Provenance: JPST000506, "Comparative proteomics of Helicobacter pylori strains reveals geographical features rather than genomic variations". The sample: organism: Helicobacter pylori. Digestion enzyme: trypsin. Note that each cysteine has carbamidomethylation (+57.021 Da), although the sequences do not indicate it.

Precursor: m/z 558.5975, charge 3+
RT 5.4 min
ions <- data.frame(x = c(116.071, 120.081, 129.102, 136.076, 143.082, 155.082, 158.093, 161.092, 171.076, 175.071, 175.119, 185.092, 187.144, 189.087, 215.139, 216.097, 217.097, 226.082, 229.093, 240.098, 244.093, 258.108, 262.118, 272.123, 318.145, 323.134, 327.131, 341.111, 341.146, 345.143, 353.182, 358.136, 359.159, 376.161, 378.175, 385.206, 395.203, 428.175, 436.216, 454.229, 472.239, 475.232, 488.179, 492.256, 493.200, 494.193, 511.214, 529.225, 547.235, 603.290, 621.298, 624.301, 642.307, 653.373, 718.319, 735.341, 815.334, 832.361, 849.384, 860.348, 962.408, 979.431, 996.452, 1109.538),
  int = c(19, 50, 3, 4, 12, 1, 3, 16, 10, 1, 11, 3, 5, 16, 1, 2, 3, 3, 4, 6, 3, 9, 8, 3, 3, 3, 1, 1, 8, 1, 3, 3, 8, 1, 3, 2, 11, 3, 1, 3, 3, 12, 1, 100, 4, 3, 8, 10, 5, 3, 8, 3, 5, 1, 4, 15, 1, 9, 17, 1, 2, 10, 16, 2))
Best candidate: STSSTTIFNNEPGYR, confident
PTMs: none; Formula: C71H108N20O27; Precursor error: +0.8 ppm; Intensity explained: 76%; Bonds covered: 9 of 14; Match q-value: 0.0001; Order not fixed by the main ion series: S1-T2, S3-T6, G13-Y14
Matched peaks: 120.081 Imm-F, 136.076 Imm-Y, 155.082 PG internal, 158.093 y(1)-NH3, 161.092 a(2), 171.076 b(2)-H2O, 175.071 SS internal, 175.119 y(1), 187.144 TI-CO internal, 189.087 b(2), 215.139 TI internal, 216.097 NE-CO internal, 226.082 NE-H2O internal, 229.093 NN internal, 244.093 NE internal, 258.108 b(3)-H2O, 262.118 FN internal, 318.145 PGY internal, 323.134 NEP-H2O internal, 341.146 NEP internal, 345.143 b(4)-H2O, 358.136 NNE internal, 376.161 FNN internal, 378.175 y(3)-NH3, 395.203 y(3), 475.232 y(4)-NH3, 492.256 y(4), 547.235 b(6)-H2O, 603.290 y(5)-H2O, 621.298 y(5), 718.319 y(6)-NH3, 735.341 y(6), 832.361 y(7)-NH3, 849.384 y(7), 979.431 y(8)-NH3, 996.452 y(8), 1109.538 y(9)